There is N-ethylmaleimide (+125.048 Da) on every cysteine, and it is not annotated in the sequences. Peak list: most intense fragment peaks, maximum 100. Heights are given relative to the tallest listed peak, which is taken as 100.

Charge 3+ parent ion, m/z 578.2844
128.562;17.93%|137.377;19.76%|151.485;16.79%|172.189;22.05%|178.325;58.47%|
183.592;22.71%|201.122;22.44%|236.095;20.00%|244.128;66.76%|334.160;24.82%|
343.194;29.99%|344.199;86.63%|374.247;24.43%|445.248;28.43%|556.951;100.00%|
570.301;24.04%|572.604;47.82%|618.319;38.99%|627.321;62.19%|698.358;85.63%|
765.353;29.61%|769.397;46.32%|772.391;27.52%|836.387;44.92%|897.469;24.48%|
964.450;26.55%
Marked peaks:
| m/z | ion |
|---|---|
| 374.247 | y3 +ARK |
| 618.319 | y5 +ED |
| 765.353 | y6 +M(ox) |
| 836.387 | y7 +A |
| 964.450 | y8 +Q |
| 570.301 | b6 |
| 627.321 | b7 +G |
| 698.358 | b8 +A |
| 769.397 | b9 +A |
| 897.469 | b10 +Q |
| 772.391 | y7-CH4SO |
| 556.951 | parent-CH4SO 3+ |
| 572.604 | parent-NH3 3+ |
Putative peptide: RAGDAVGAAQAM(ox)EDARK - 0.99
PTMs: oxidation on M12; Elemental formula: C68H117N25O26S; Calculated monoisotopic mass: 1731.8322 Da; Share of listed intensity explained: 57%; Bond coverage: 8 of 16; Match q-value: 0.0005; Observed mass: 1731.831 Da; Order taken from the database: R1-V6, E13-D14, A15-K17

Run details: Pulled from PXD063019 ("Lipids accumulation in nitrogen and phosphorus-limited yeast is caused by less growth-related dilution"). Species in the dataset: Yarrowia lipolytica and Rhodotorula toruloides. Sample details: strain: IFO0880; material: cells; method: label-free data-dependent acquisition, Orbitrap Fusion Lumos. For digestion, trypsin was used. The spectra were recorded with HCD fragmentation.